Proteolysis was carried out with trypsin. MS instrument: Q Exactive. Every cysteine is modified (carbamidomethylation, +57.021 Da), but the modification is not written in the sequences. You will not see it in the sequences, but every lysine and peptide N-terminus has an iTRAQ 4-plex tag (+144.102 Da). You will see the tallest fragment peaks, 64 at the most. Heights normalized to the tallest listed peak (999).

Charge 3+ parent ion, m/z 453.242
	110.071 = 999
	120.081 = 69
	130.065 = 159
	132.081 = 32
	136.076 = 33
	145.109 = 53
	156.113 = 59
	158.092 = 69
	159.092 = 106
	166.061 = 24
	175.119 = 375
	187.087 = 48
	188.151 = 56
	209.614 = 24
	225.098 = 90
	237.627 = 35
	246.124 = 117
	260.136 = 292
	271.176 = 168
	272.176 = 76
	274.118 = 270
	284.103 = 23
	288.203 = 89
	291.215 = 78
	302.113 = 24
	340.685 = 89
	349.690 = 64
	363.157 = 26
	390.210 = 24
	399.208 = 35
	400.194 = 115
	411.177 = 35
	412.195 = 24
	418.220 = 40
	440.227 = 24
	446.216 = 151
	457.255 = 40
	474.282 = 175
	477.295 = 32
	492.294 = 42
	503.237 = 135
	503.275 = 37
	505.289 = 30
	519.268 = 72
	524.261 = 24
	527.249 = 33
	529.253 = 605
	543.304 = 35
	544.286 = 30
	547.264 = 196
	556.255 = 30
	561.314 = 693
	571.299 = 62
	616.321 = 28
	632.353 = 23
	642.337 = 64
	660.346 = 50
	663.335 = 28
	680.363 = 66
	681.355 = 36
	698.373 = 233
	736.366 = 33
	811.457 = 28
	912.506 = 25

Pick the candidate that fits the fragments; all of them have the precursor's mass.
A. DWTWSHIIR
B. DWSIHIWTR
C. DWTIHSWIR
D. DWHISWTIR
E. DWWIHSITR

Option C: DWTIHSWIR.

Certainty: confident, 99%
Matched peaks:
| m/z | ion |
|---|---|
| 175.119 | y1 |
| 288.203 | y2 |
| 474.282 | y3 |
| 561.314 | y4 |
| 698.373 | y5 |
| 349.690 | y5 2+ |
| 811.457 | y6 |
| 912.506 | y7 |
| 260.136 | b1 |
| 446.216 | b2 |
| 547.264 | b3 |
| 660.346 | b4 |
| 399.208 | b5 2+ |
| 158.092 | y1-NH3 |
| 271.176 | y2-NH3 |
| 457.255 | y3-NH3 |
| 543.304 | y4-H2O |
| 544.286 | y4-NH3 |
| 680.363 | y5-H2O |
| 340.685 | y5-H2O 2+ |
| 529.253 | b3-H2O |
| 642.337 | b4-H2O |
| 418.220 | a2 |
| 519.268 | a3 |
| 632.353 | a4 |
| 225.098 | int(HS) |
| 246.124 | int(SW-CO) |
| 274.118 | int(SW) |
| 411.177 | int(HSW) |
| 524.261 | int(IHSW) |
| 110.071 | immonium H |
| 159.092 | immonium W |
| 145.109 | cleaved tag |